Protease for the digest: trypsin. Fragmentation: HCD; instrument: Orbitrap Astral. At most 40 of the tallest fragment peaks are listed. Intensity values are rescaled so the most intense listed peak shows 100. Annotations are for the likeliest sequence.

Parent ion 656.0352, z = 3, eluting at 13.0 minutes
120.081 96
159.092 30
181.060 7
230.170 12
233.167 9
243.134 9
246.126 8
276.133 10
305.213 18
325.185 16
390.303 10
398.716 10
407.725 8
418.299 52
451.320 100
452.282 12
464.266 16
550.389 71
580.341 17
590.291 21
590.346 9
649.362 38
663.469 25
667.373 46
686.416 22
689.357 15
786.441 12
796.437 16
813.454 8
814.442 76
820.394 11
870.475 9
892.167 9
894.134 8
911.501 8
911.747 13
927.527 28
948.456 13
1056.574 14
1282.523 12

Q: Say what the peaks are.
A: 451.320 y1+; 550.389 y2+; 663.469 y3+; 452.282 b1+; 580.341 b2+; 667.373 b3+; 814.442 b4+; 927.527 b5+; 1056.574 b6+; 649.362 b3-H2O+; 796.437 b4-H2O+; 786.441 a4+; 243.134 internal IE; 120.081 F immonium; 305.213 intact tag

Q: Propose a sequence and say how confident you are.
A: [+304.2071]-FQSFIESC[+57.0215]LVK[+304.2071] (99%)
Probable second peptide in the scan: [+304.2071]-IPGNWFQMVSAQER, 3+, precursor 656.34. Ions: 590.291 y5+; 686.416 b4+; 689.357 y6+; 820.394 y7+; 948.456 y8+